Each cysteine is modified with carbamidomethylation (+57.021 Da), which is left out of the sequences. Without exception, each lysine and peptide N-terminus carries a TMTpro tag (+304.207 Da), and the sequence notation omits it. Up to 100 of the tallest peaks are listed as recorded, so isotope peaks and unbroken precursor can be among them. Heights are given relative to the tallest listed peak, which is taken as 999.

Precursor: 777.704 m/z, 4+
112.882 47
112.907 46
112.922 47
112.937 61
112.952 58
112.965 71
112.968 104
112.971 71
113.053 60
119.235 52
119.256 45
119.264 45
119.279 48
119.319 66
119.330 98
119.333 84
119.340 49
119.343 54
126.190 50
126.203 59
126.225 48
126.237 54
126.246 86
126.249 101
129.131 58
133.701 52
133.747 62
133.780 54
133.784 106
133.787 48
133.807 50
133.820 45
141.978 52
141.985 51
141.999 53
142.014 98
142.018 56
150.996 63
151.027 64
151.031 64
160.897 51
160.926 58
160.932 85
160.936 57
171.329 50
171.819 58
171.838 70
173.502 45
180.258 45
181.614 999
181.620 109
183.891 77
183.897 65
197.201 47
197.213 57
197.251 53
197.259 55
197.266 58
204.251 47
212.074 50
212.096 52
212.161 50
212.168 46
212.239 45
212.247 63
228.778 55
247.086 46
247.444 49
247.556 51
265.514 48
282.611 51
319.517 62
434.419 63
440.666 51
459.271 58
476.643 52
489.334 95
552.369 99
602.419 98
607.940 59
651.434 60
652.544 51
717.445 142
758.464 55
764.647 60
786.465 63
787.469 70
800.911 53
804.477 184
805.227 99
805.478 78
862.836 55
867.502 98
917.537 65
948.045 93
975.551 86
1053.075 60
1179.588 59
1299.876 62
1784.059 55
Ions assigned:
ion	m/z
b5	804.477
b4	717.445
y2	552.369
b3	602.419
b2	489.334
y15^2	975.551
b5 13C	805.478
y5	917.537
b5-H2O	786.465
y3	651.434
tag reporter	129.131
y5^2	459.271
Proposed peptide: ALLDSLQLGPDSLTVHLIHEVTK (fairly confident, 90%)
Modified residues: only the fixed ones
Formula: C128[13C]14H237N31[15N]4O41
Calculated mass: 3106.7887 Da
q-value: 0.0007
Protein's organism: Homo sapiens
Observed mass: 3106.787 Da

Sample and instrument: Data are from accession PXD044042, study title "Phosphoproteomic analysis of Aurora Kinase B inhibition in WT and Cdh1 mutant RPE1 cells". The sample was sourced from Homo sapiens. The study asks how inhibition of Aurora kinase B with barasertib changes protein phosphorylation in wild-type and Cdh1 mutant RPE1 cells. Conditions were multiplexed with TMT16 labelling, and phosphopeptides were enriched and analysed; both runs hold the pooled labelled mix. The sample: strain: RPE1; material: cells; tmt mix: wild type and Cdh1 mutant, barasertib and untreated. Proteins were digested with trypsin. MS2 spectra: HCD, acquired on Orbitrap Eclipse.